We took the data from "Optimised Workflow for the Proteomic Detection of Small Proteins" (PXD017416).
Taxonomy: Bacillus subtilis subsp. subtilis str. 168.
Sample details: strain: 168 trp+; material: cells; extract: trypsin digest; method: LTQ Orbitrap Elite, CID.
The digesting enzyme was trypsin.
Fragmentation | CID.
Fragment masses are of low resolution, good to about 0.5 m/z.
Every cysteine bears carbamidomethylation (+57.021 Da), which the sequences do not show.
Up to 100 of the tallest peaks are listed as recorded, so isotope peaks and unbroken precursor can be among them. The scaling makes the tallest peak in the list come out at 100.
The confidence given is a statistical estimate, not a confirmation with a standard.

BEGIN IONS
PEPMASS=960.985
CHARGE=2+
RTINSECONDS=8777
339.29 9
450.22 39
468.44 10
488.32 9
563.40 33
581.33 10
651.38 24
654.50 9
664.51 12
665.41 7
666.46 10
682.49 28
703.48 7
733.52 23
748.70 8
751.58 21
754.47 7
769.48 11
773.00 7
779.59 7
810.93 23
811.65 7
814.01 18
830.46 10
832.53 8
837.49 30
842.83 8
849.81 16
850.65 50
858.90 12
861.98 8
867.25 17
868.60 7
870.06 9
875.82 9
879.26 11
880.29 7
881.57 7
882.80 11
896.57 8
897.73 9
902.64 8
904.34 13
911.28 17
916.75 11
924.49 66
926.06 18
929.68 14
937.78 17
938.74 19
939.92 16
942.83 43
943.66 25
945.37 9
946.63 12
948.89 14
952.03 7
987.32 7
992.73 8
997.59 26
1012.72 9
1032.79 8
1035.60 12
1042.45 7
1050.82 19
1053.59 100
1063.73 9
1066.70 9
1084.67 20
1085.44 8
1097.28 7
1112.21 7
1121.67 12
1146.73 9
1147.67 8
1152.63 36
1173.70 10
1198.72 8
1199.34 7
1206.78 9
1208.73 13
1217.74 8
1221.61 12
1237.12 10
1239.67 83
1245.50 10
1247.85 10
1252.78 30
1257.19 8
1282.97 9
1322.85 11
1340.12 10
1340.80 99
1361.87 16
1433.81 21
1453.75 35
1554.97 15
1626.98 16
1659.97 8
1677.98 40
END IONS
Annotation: -
Call: no confident match